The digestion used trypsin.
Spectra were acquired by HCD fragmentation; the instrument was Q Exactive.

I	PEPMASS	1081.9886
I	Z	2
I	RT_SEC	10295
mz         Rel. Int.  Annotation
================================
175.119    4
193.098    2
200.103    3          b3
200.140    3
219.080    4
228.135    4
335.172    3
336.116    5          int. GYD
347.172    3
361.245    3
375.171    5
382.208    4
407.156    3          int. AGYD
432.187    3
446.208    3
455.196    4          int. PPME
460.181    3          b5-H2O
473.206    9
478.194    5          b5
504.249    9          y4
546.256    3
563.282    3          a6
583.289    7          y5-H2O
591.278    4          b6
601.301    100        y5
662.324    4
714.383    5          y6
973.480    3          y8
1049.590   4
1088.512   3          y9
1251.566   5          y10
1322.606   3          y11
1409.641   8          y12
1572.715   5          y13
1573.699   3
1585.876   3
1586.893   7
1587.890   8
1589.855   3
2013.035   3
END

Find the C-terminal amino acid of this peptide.
That is lysine (K).

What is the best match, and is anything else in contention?
AAGYDLYSAYDC[Carbamidomethyl]VIPPMEK
Posterior probability: 99%